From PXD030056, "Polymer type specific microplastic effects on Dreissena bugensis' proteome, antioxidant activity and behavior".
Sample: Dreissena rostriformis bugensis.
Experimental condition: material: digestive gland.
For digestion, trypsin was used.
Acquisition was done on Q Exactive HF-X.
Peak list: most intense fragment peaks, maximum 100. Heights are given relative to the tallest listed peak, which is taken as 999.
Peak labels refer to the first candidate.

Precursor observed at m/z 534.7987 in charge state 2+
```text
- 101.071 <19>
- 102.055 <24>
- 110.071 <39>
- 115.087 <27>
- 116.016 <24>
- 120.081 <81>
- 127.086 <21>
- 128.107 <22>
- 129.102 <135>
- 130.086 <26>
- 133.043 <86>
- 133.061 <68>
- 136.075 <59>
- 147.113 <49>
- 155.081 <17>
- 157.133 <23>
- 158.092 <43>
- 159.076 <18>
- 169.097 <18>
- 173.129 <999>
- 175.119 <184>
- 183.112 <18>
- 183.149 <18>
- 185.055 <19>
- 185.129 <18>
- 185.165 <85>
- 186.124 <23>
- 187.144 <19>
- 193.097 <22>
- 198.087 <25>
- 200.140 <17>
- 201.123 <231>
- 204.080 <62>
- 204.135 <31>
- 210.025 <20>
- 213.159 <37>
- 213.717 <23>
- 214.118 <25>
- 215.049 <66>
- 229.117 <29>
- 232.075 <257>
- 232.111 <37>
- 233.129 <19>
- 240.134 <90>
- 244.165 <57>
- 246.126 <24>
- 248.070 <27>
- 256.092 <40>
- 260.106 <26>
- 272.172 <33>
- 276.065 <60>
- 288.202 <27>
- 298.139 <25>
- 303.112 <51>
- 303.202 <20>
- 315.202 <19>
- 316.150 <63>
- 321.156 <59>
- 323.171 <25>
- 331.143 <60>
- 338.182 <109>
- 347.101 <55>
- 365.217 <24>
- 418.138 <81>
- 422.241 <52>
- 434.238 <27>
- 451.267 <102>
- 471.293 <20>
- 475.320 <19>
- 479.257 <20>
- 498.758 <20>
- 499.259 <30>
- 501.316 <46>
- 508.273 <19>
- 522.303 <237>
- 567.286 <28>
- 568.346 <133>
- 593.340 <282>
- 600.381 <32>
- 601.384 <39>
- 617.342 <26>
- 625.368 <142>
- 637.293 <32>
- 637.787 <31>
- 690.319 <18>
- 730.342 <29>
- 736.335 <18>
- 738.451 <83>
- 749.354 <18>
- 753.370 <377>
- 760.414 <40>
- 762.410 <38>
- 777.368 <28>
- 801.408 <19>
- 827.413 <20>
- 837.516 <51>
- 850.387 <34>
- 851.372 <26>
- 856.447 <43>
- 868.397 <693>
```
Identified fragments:
129.102	y(1)-H2O
130.086	y(1)-NH3
133.043	Imm-C(cam)
147.113	y(1)
186.124	y(2)-H2O
204.080	a(2)
204.135	y(2)
232.075	b(2)
303.202	y(3)
331.143	b(3)
471.293	y(5)
568.346	y(6)
625.368	y(7)
738.451	y(8)
837.516	y(9)
Candidate sequences:
1) AC[Carbamidomethyl]VLGPPAVGK (prob. 0.90)
PTMs: carbamidomethylation on C2; Share of listed intensity explained: 17%; Backbone bonds with an ion: 8 of 10; Protein: Adenylate kinase 7 (DPMN_102032, A0A9D4LKD8); Neutral mass: 1067.583 Da; Order not fixed by the main ion series: A1-C2, P7-A8